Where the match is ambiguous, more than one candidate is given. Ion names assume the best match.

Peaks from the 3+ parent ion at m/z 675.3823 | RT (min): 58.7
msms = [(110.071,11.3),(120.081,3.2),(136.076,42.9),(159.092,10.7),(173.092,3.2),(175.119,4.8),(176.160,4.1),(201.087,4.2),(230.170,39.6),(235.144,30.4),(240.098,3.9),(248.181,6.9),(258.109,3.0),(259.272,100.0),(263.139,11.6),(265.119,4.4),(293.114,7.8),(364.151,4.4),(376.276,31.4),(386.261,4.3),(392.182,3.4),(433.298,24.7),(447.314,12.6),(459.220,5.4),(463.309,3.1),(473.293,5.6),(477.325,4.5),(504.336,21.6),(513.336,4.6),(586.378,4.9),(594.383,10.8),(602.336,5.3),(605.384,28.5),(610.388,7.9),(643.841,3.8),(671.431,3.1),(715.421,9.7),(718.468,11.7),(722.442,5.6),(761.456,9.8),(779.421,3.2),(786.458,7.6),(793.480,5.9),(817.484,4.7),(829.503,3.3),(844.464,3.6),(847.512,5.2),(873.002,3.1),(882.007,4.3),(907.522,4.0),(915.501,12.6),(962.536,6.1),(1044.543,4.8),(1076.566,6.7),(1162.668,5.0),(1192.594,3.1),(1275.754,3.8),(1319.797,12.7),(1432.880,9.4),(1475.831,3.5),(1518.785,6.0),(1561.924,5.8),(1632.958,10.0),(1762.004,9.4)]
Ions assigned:
y1	376.276
y2	433.298
y3	504.336
y4	605.384
y5	718.468
y6	847.512
y7	962.536
y8	1319.797
y9	1432.880
y10	1561.924
y11	1632.958
y12	1762.004
b2	263.139
b3	392.182
y6-H2O	829.503
a2	235.144
internal TA	173.092
internal EA	201.087
internal YE-CO	265.119
internal YE	293.114
internal YEA	364.151
internal K[+229.1629]D	473.293
internal IK[+229.1629]D	586.378
internal K[+229.1629]DE	602.336
internal AEIK[+229.1629]	671.431
internal EIK[+229.1629]D	715.421
imm. Y	136.076
whole tag	230.170
Sequence: VYEAEIK[+229.1629]DELTAGK[+229.1629] [0.99]
Modified residues: a TMT 6/10/11-plex tag on K7 and a TMT 6/10/11-plex tag on K14; Calculated monoisotopic mass: 2023.1243 Da; Precursor error: +0.4 ppm; Share of listed intensity explained: 54%; From protein: Ketol-acid reductoisomerase (NADP(+)) (ilvC, P37253); Residues: 88-101; Order taken from the database: V1-Y2

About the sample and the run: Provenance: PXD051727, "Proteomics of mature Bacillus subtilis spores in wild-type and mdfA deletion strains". Sample species: Bacillus subtilis PY79. Sample conditions: strain: PY79; material: mature spores; extract: high pH reversed-phase peptide fraction; fraction: 2. Protease: trypsin. Spectra were acquired on Orbitrap Fusion.